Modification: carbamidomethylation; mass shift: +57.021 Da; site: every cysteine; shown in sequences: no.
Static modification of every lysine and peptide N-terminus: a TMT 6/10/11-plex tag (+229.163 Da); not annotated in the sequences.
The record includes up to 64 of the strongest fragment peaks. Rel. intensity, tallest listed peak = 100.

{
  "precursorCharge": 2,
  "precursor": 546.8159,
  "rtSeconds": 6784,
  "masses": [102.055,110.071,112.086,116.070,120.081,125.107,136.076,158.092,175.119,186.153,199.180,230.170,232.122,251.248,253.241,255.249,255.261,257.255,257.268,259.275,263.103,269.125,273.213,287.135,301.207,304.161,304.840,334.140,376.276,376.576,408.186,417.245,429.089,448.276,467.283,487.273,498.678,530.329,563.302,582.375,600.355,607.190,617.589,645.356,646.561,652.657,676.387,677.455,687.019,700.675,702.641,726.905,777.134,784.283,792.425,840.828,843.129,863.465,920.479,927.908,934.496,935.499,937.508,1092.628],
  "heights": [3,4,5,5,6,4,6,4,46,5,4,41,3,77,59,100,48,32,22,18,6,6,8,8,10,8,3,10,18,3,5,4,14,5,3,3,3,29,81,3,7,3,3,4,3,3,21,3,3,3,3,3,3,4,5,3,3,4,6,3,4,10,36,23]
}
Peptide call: AFDLIER
P(correct): 99%
Calculated monoisotopic mass: 1091.6178 Da
Matched intensity: 35%
Cleavages seen: 6 of 6
Order not fixed by the main ion series: none
Assignments: 175.119 is y(1); 304.161 is y(2); 417.245 is y(3); 530.329 is y(4); 645.356 is y(5); 792.425 is y(6); 301.207 is b(1); 448.276 is b(2); 563.302 is b(3); 676.387 is b(4); 158.092 is y(1)-NH3; 287.135 is y(2)-NH3; 273.213 is a(1); 1092.628 is p; 102.055 is Imm-E; 112.086 is Imm-R-NH3; 120.081 is Imm-F; 230.170 is intact tag

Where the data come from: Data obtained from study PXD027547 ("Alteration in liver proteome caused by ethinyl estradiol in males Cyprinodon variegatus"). The analysed material came from Cyprinodon variegatus. Liver proteins extracted in urea/thiourea/CHAPS by sonication, acetone precipitated, trypsin digested, TMT10-plex labelled, pooled, high-pH reversed-phase fractionated into 8 fractions; nanoLC (EASY-nLC) ESI-MS/MS on LTQ Orbitrap Elite. Recorded for this sample: run type: fraction series; material: liver; sex: male; TMT mix: 5 ethinyl estradiol 100 ng/L pools and 5 solvent control (DMSO) pools; time: 7 days exposure. Proteolytic enzyme: trypsin. The mass spectrometer used for acquisition was LTQ Orbitrap Elite.